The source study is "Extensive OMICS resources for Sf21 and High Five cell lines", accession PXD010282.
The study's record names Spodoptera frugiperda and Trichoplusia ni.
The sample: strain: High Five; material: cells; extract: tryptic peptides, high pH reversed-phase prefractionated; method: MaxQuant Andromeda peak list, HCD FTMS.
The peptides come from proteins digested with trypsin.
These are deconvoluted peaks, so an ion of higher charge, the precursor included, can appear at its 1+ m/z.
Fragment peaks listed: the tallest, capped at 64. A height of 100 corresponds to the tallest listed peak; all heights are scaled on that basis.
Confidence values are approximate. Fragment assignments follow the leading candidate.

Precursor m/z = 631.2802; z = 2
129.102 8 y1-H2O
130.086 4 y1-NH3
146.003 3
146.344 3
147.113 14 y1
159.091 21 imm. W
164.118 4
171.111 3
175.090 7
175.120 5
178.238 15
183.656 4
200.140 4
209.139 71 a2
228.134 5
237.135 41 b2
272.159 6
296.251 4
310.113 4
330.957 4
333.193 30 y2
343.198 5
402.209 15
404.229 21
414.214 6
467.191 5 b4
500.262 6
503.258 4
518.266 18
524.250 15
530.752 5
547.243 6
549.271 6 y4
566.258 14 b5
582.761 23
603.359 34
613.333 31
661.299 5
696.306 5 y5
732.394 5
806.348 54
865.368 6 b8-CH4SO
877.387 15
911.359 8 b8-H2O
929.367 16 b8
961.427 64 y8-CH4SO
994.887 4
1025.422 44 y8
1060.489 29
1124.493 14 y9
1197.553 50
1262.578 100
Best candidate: HVDDVM(ox)SEWK
ID confidence: confident, 99%
Calculated monoisotopic mass: 1260.5445 Da
Error: +1.1 ppm
Bond coverage: 7 of 9
From protein: Gephyrin (LOC113502955, A0A7E5WIB2)
Taxon: Trichoplusia ni
Neutral mass: 1260.546 Da
Residues the ladder does not order: S7-E8